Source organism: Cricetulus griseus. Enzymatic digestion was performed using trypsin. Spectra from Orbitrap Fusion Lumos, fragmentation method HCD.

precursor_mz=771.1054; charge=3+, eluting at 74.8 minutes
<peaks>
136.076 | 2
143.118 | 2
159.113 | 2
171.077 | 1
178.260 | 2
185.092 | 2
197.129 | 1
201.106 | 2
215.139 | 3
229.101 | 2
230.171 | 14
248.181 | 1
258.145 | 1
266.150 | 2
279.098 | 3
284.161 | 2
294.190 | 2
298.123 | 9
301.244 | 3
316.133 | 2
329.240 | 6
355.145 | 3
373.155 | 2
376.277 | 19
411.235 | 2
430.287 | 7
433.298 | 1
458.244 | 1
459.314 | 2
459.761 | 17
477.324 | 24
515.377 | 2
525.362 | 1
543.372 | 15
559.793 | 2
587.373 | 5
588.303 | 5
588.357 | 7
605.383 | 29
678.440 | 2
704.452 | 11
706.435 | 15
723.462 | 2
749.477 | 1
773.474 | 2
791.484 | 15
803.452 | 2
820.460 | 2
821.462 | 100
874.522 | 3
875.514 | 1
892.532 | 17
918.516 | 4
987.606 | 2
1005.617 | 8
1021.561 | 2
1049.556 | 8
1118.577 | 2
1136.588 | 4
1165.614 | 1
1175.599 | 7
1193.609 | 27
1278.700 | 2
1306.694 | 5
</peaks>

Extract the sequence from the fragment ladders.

Since the precursor at m/z 771.1054 has charge 3+, its neutral mass is 2310.294 Da.

The y series goes from the C-terminus, and its starting value is water plus a proton (19.018):
y1 376.277: +357.259 = K(+229.16)
y2 477.324: +101.047 = T
y3 605.383: +128.059 = Q
y4 704.452: +99.069 = V
y5 791.484: +87.032 = S
y6 892.532: +101.048 = T
y7 1005.617: +113.085 = L/I
Remainder from the last y ion to MH+: 1305.68 = a gap (residues unknown)

b series, read from the N-terminus, beginning at a proton (1.007):
b1 329.240: +328.233 = V with the terminal +229.16
b2 430.287: +101.047 = T
b3 543.372: +113.085 = L/I
b4 706.435: +163.063 = Y
b5 821.462: +115.027 = D
b6 918.516: +97.054 = P
b7 1049.556: +131.040 = M
b8 1136.588: +87.032 = S
b9 1193.609: +57.021 = G
b10 1306.694: +113.085 = L/I

Record: peptide (tmt)-VTLYDPMSGILTSVQTK(tmt), matched; mass 2310.291 Da, calculated. The ladders do not distinguish L from I.

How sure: 0.99
Peak identities: {"136.076": "immonium Y", "197.129": "internal TL-H2O", "201.106": "internal PM-CO", "215.139": "internal TL", "229.101": "internal PM", "230.171": "cleaved tag", "258.145": "internal SGI", "279.098": "internal YD", "294.190": "y3-H2O²⁺", "298.123": "internal PMS-H2O", "301.244": "a1", "316.133": "internal PMS", "329.240": "b1", "373.155": "internal PMSG", "376.277": "y1", "430.287": "b2", "459.314": "y2-H2O", "477.324": "y2", "515.377": "a3", "525.362": "b3-H2O", "543.372": "b3", "587.373": "y3-H2O", "605.383": "y3", "678.440": "a4", "704.452": "y4", "706.435": "b4", "773.474": "y5-H2O", "791.484": "y5", "821.462": "b5", "874.522": "y6-H2O", "875.514": "y6-NH3", "892.532": "y6", "918.516": "b6", "987.606": "y7-H2O", "1005.617": "y7", "1021.561": "a7", "1049.556": "b7", "1118.577": "b8-H2O", "1136.588": "b8", "1165.614": "a9", "1175.599": "b9-H2O", "1193.609": "b9", "1278.700": "a10", "1306.694": "b10"}